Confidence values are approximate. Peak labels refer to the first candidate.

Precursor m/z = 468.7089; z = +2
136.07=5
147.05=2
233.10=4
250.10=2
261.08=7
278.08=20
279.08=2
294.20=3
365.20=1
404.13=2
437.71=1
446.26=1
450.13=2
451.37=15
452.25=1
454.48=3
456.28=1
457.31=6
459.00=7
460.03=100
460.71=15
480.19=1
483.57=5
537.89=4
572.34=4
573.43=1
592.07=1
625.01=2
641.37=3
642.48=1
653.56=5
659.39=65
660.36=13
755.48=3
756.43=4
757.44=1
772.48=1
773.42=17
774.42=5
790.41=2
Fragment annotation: 147.05 y1 +K | 294.20 y2 +F | 457.31 y3 +Y | 572.34 y4 +D | 659.39 y5 +S | 773.42 y6 +N | 278.08 b2 +YN | 365.20 b3 +S | 480.19 b4 +D | 641.37 y5-H2O | 755.48 y6-H2O | 756.43 y6-NH3 | 261.08 b2-NH3 | 460.03 precursor-H2O++ | 573.43 y4 iso1 | 642.48 y5-H2O iso1 | 660.36 y5 iso1 | 757.44 y6-NH3 iso1 | 774.42 y6 iso1
Sequence: YNSDYFK, probability 0.99
Chemical formula: C44H57N9O14 | Precursor mass error: +0.8 ppm | Share of listed intensity explained: 76% | Bond coverage: 6 of 6 | Protein: Zinc-ribbon domain-containing protein (SAMN02745229_02999, A0A1M6AQR2) | Location: 53-59 | Protein's organism: Butyrivibrio fibrisolvens | Observed mass: 935.403 Da | Order taken from the database: none

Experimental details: Sample details: medium: YCFA medium. Protease used: trypsin. Fragmentation technique: CID. The fragment scans are low resolution (about ±0.5 m/z).